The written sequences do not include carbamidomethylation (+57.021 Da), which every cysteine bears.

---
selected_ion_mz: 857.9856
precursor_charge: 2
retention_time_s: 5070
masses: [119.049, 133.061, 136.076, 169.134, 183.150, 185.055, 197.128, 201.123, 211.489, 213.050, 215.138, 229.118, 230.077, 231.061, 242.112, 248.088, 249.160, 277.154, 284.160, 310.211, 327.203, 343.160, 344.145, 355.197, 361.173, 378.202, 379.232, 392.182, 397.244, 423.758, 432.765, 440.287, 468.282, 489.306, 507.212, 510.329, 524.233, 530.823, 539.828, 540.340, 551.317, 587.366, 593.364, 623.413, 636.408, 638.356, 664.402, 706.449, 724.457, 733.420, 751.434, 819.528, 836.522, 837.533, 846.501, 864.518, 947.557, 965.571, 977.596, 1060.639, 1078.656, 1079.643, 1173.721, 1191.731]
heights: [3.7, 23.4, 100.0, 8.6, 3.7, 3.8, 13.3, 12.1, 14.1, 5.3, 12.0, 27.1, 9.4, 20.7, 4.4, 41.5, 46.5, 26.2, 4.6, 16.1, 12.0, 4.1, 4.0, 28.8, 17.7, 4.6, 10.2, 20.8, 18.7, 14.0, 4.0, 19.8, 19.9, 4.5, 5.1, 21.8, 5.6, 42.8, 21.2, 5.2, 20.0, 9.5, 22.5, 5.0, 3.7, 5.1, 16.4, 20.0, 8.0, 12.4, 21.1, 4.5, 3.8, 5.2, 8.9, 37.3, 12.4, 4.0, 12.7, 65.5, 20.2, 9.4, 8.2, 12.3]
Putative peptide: LPSGLPVSLLTLYLDN (high, 98%)
Modified residues: none
Calculated mass: 1713.9553 Da
Precursor mass error: +0.8 ppm
Share of listed intensity explained: 77%
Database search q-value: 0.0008
Organism: Homo sapiens
Specificity: one end was not made by the enzyme
Order not shown by the fragments: L1-G4, P6-V7
Peak identities: y1 133.061 | y2 248.088 | y3 361.173 | y4 524.233 | b4 355.197 | b5 468.282 | b7 664.402 | b8 751.434 | b9 864.518 | b10 977.596 | b11 1078.656 | b12 1191.731 | y2-H2O 230.077 | y2-NH3 231.061 | y3-H2O 343.160 | y3-NH3 344.145 | y4-NH3 507.212 | b8-H2O 733.420 | b9-H2O 846.501 | b11-H2O 1060.639 | b12-H2O 1173.721 | a2 183.150 | a4 327.203 | a5 440.287 | a7 636.408 | a9 836.522 | PV-CO internal 169.134 | PV internal 197.128 | SL internal 201.123 | LT internal 215.138 | LD internal 229.118 | PSG internal 242.112 | LY-CO internal 249.160 | LY internal 277.154 | PVS internal 284.160 | LPV internal 310.211 | TLY internal 378.202 | YLD internal 392.182 | LPVS internal 397.244 | PVSLL internal 510.329 | PSGLPV internal 551.317 | imm Y 136.076

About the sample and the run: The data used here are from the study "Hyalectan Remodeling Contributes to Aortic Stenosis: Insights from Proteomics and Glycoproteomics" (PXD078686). Sampled organism(s): Homo sapiens. Sample conditions: material: aortic valve leaflet; extract: 4 M guanidine hydrochloride extract (core matrisome), deglycosylated. Protease for the digest: trypsin. Peptides were fragmented with HCD and the spectra were recorded on Q Exactive HF.